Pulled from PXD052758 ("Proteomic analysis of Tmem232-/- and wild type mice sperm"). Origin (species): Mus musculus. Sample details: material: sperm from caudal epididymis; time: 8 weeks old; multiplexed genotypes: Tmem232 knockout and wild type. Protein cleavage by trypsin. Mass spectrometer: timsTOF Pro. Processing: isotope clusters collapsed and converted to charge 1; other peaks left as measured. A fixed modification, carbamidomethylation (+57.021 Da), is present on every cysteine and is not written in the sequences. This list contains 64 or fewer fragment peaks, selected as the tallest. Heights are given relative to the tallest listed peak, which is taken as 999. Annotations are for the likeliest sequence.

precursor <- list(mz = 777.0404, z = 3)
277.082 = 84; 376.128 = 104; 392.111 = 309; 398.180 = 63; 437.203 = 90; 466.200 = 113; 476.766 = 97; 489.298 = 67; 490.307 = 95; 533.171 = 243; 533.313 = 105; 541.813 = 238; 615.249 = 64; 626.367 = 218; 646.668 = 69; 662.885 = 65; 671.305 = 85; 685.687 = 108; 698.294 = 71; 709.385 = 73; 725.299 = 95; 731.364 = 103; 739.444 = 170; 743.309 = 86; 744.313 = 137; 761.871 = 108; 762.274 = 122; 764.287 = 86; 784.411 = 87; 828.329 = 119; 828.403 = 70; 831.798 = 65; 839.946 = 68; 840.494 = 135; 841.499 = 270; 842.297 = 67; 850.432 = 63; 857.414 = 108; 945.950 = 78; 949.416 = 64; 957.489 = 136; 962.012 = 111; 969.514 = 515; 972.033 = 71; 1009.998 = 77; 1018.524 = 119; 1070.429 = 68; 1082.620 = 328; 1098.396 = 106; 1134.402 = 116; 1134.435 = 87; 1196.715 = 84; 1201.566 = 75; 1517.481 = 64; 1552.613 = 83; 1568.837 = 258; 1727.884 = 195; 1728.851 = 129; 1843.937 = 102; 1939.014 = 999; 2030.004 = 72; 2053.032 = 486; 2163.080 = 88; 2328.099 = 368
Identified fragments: 489.298 -> y5; 626.367 -> y6 +H; 739.444 -> y7 +L; 840.494 -> y8 +T; 1082.620 -> y10 +LE; 541.813 -> y10 2+; 662.885 -> y12 2+ +EI; 784.411 -> y14 2+ +EN; 1727.884 -> y15 +C; 969.514 -> y17 2+ +PI; 646.668 -> y17 3+; 2053.032 -> y18 +D; 277.082 -> b2 +M(ox)E; 392.111 -> b3 +D; 762.274 -> b6 +PIC; 1134.402 -> b9 +ENE; 476.766 -> y9-NH3 2+; 1018.524 -> y18-NH3 2+
Best hit: M(ox)EDPICENEILETLHAIASK
Certainty: firm, 99%
Other contenders: none found
Molecular formula: C98H161N25O36S2; Theoretical neutral mass: 2328.0977 Da; Share of listed intensity explained: 37%; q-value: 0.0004; From protein: Glycine dehydrogenase (decarboxylating), mitochondrial (Gldc, Q91W43)